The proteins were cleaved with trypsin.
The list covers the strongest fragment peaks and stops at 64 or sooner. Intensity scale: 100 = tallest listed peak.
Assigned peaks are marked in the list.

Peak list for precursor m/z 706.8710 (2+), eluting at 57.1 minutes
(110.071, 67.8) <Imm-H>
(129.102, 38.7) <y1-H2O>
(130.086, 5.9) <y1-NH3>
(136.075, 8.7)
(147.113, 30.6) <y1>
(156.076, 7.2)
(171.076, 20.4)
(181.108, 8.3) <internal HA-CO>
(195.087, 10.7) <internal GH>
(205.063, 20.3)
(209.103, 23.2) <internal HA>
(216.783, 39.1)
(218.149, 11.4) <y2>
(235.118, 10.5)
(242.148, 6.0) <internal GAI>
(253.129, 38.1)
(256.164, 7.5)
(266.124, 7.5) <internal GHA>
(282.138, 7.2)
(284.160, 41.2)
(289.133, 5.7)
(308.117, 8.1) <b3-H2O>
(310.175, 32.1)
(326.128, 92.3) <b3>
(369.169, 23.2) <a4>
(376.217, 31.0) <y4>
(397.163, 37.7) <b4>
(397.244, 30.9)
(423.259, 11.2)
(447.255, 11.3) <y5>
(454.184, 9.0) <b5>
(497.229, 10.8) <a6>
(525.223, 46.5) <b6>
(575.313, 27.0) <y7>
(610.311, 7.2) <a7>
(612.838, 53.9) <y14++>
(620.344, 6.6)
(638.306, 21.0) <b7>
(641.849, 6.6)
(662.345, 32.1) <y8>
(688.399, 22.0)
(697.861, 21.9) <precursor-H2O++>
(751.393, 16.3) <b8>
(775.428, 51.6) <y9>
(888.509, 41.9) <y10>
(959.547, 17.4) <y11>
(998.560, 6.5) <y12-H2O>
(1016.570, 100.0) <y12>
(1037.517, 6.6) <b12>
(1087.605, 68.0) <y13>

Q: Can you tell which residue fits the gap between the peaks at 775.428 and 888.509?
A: Spacing 113.081 -> leucine or isoleucine (L/I), residue mass 113.084.

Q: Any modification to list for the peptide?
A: No.

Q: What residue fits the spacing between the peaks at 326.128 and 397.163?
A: The match is alanine (A): gap 71.035, residue mass 71.037.

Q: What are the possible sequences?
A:
1. MGHAGAIISGAAGTAK (confidence 99%)

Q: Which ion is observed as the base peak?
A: mz=1016.570; ion=y12; description=the last 12 residues (GAIISGAAGTAK), charge 1+

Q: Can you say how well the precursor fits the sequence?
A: Expected m/z 706.8694; deviation +2.3 ppm.